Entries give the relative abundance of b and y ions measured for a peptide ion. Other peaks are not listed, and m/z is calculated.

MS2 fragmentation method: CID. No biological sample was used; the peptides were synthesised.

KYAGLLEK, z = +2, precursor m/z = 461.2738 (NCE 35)
147.113 -> 5 = y1
276.155 -> 4 = y2
292.166 -> 9 = b2
315.695 -> 1 = y6^2
363.203 -> 25 = b3
388.221 -> 4 = b7^2
389.239 -> 7 = y3
397.226 -> 7 = y7^2
420.224 -> 3 = b4
502.324 -> 5 = y4
533.308 -> 6 = b5
559.345 -> 11 = y5
630.382 -> 62 = y6
646.392 -> 7 = b6
775.435 -> 14 = b7
793.445 -> 100 = y7

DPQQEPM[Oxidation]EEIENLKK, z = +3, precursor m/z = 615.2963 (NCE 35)
213.087 -> 9 = b2
275.208 -> 4 = y2
316.192 -> 1 = y5^2
341.146 -> 10 = b3
372.734 -> 10 = y6^2
388.292 -> 3 = y3
437.256 -> 7 = y7^2
469.204 -> 25 = b4
501.777 -> 10 = y8^2
502.335 -> 21 = y4
575.295 -> 10 = y9^2
598.247 -> 100 = b5
623.821 -> 50 = y10^2
631.377 -> 16 = y5
688.342 -> 68 = y11^2
695.299 -> 3 = b6
744.461 -> 81 = y6
752.372 -> 84 = y12^2
816.401 -> 46 = y13^2
842.335 -> 7 = b7
849.388 -> 3 = b14^2
864.927 -> 1 = y14^2
873.504 -> 10 = y7
971.378 -> 7 = b8
1002.547 -> 15 = y8
1100.420 -> 9 = b9
1246.635 -> 3 = y10

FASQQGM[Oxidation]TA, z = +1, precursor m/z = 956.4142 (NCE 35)
338.138 -> 1 = y3
395.159 -> 1 = y4
434.203 -> 7 = b4
523.218 -> 44 = y5
562.262 -> 44 = b5
619.283 -> 13 = b6
651.277 -> 25 = y6
738.309 -> 100 = y7
766.319 -> 54 = b7
809.346 -> 5 = y8
867.367 -> 70 = b8

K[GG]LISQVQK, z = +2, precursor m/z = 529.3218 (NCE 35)
275.171 -> 12 = y2
356.229 -> 32 = b2
374.240 -> 7 = y3
392.240 -> 1 = b6^2
408.253 -> 1 = y7^2
456.269 -> 1 = b7^2
469.313 -> 54 = b3
502.298 -> 8 = y4
556.345 -> 5 = b4
589.330 -> 69 = y5
684.404 -> 8 = b5
702.414 -> 100 = y6
783.472 -> 21 = b6
815.499 -> 14 = y7
911.531 -> 32 = b7